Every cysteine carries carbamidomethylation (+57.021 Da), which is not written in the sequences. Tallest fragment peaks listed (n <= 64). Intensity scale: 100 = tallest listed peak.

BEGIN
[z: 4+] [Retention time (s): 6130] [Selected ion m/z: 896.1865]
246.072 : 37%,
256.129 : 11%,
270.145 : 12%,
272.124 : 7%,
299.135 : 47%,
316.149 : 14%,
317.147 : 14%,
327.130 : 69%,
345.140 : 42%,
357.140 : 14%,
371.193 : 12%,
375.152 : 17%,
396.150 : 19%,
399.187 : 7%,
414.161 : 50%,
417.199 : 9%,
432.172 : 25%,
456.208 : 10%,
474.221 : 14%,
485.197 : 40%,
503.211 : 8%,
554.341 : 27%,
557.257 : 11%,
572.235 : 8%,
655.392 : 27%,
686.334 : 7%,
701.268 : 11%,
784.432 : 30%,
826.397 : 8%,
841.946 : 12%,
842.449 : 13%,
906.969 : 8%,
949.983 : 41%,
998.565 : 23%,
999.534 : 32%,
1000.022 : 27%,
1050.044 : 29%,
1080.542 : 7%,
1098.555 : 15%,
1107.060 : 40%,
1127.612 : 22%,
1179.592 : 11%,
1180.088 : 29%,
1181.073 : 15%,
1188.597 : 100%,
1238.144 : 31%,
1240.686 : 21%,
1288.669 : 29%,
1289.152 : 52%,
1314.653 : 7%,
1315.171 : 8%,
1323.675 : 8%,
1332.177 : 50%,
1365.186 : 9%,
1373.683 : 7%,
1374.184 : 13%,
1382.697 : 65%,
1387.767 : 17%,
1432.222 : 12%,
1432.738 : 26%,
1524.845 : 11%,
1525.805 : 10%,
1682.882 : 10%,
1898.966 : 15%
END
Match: (+43.01)-DSVSASEVTSTVYNTVSEGTHFLETIETPRPGK
Probability: 99%
Modified residues: carbamylation on the N-terminus; Molecular formula: C153H241N41O58; Precursor error: -0.0 ppm; Backbone bonds with an ion: 23 of 32; Source protein: Zinc transporter ZIP6 (SLC39A6, Q13433); Species: Homo sapiens
Interpreted peaks: 246.072 b2; 316.149 internal-SEV; 317.147 a3; 327.130 b3-H2O; 345.140 b3; 375.152 internal-SASE; 414.161 b4-H2O; 417.199 internal-SEVT; 432.172 b4; 485.197 b5-H2O; 503.211 b5; 554.341 y5; 572.235 b6-H2O; 655.392 y6; 701.268 b7-H2O; 784.432 y7; 841.946 y15++; 842.449 y15++ isotope; 949.983 y17++; 998.565 y9; 999.534 y18++; 1050.044 y19++; 1098.555 y20-NH3++; 1107.060 y20++; 1127.612 y10; 1179.592 y21-H2O++; 1180.088 y21-NH3++; 1188.597 y21++; 1238.144 y22++; 1240.686 y11; 1288.669 y23++; 1323.675 y24-NH3++; 1332.177 y24++; 1373.683 y25-H2O++; 1374.184 y25-NH3++; 1382.697 y25++; 1387.767 y12; 1432.222 y26++; 1524.845 y13; 1682.882 y15; 1898.966 y17

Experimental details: This one is from Homo sapiens. Digestion protease: trypsin. Dissociation method: HCD.